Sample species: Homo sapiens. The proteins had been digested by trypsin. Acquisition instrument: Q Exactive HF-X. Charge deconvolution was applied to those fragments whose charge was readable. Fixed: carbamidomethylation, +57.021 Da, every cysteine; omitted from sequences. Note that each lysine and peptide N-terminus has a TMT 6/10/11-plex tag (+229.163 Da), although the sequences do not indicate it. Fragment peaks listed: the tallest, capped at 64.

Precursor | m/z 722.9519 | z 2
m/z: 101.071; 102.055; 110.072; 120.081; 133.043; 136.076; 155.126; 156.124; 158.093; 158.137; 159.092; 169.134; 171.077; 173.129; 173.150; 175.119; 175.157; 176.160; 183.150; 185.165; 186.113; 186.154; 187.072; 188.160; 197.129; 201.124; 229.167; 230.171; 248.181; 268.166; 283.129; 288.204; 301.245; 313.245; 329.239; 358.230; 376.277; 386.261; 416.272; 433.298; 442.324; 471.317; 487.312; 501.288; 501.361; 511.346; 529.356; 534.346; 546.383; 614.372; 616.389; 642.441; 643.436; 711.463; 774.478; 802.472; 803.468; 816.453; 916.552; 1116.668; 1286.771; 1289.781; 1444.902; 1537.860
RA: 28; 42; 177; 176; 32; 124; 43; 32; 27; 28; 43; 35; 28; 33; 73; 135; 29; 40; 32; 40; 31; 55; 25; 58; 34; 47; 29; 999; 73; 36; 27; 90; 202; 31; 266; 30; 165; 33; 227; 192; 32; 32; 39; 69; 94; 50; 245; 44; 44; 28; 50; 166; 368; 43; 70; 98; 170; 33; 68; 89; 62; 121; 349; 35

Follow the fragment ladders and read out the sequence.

Precursor record: m/z 722.9519 | charge 2+ | neutral mass 1443.889 Da.

y series read C-terminus first; origin at water plus a proton (19.018):
y1 376.277: +357.259 = K(+229.16)
y2 433.298: +57.021 = G
y3 546.383: +113.085 = L/I
y4 643.436: +97.053 = P
y5 803.468: +160.032 = C(+57.02)
y6 916.552: +113.084 = L/I
y8 1116.668: +200.116 = maybe L/I + S, or T + V; order not shown
From the final y ion to the whole peptide (MH+): 328.23 = V with the terminal +229.16

b ladder, read from the N-terminal end, beginning with a proton (1.007):
b1 329.239: +328.232 = V with the terminal +229.16
b2 416.272: +87.033 = S
b3 529.356: +113.084 = L/I
b4 642.441: +113.085 = L/I
b5 802.472: +160.031 = C(+57.02)

The assignment is VSLLCPLGK, and calculation gives its mass as 1443.889 Da. The masses do not tell L from I, so that choice is not read from the ladders.

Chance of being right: 0.99
Assigned peaks: immonium C(cam) at 133.043, cleaved tag at 230.171, internal-PLG at 268.166, a1 at 301.245, b1 at 329.239, y1 at 376.277, b2 at 416.272, y2 at 433.298, a3 at 501.361, b3-H2O at 511.346, b3 at 529.356, y3 at 546.383, b4 at 642.441, y4 at 643.436, a5 at 774.478, b5 at 802.472, y5 at 803.468, y6 at 916.552, y8 at 1116.668, parent at 1444.902